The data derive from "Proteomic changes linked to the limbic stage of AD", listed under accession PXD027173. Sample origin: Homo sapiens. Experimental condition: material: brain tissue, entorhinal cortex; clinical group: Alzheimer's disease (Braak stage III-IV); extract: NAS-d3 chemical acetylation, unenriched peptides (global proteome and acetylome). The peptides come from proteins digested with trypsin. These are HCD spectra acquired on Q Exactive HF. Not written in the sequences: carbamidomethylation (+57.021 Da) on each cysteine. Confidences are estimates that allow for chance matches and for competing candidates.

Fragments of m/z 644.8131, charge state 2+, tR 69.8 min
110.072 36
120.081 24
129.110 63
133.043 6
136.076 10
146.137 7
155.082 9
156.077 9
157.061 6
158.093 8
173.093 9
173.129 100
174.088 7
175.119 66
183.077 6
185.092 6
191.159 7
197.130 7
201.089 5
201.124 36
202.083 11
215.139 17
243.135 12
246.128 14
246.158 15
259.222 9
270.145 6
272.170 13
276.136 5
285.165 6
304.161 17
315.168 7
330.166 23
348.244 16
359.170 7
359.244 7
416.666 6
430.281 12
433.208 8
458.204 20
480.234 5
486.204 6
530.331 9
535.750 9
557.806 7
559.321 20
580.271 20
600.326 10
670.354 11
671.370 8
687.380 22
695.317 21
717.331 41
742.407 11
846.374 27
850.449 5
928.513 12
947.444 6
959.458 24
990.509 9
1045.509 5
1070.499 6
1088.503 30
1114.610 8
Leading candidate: SIELEHFEER
ID confidence: 0.99
PTMs: none | Formula: C56H85N15O20 | Bonds covered: 8 of 9 | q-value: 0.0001 | Observed mass: 1287.612 Da | Order not fixed by the main ion series: S1-I2
Ion assignments:
- y1 +R, 175.119
- y2 +E, 304.161
- y3 +E, 433.208
- y4 +F, 580.271
- y5 +H, 717.331
- y5^2+, 359.170
- y6 +E, 846.374
- y7 +L, 959.458
- y7^2+, 480.234
- y8 +E, 1088.503
- b2 +SI, 201.124
- b3 +E, 330.166
- y1-NH3, 158.093
- y8-H2O, 1070.499
- y8-H2O^2+, 535.750
- a2, 173.129
- internal IE-CO, 215.139
- internal IE, 243.135
- H immonium, 110.072
- F immonium, 120.081